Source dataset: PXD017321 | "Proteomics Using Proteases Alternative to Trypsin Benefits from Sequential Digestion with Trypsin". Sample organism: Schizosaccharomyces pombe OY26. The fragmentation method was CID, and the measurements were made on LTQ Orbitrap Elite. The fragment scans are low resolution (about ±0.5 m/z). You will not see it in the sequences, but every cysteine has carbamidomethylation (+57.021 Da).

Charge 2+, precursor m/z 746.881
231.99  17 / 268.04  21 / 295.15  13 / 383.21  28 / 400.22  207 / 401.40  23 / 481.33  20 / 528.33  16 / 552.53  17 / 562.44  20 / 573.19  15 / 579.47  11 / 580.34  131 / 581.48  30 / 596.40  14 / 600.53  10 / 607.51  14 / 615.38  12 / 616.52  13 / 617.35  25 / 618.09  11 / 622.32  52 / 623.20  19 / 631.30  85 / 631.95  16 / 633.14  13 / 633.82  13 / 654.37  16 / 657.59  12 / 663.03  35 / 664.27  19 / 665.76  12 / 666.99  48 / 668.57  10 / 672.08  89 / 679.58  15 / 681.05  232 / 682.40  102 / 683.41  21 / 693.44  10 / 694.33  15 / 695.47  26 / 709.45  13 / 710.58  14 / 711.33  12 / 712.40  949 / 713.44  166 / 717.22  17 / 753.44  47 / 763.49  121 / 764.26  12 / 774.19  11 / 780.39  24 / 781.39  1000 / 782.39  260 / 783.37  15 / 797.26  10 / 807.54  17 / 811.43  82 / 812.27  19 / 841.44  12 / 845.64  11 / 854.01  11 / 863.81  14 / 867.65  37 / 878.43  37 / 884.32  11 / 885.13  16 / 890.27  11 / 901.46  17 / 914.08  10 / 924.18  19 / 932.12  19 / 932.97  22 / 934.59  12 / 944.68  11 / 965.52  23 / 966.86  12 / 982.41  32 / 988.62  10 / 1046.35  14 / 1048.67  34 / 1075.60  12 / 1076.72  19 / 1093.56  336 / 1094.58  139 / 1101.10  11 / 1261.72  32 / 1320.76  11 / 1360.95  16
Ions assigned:
  781.39 b7
  712.40 y7
  1093.56 b10
  782.39 b7 iso1
  681.05 b13++
  400.22 y4
  713.44 y7 iso1
  1094.58 b10 iso1
  763.49 b7-H2O
  682.40 b6
  672.08 b13-H2O++
  631.30 b12++
  811.43 y8
  753.44 a7
  878.43 b8
  1261.72 b12
  383.21 y4-NH3
  695.47 y7-NH3
  401.40 y4 iso1
  965.52 b9
  683.41 b6 iso1
  812.27 y8 iso1
Leading candidate: HALSSWVPSQPAVN [0.99]
Elemental formula: C67H101N19O20; Monoisotopic mass: 1491.7470 Da; Share of listed intensity explained: 76%; Cleavages seen: 7 of 13; From protein: Probable sphingolipid long chain base-responsive protein pil1 (pil1, O74960); Location: 256-269; Protein's organism: Schizosaccharomyces pombe; Precursor neutral mass: 1491.747 Da; Peptide ends: one end was not made by the enzyme; Order not fixed by the main ion series: H1-W6, P11-A12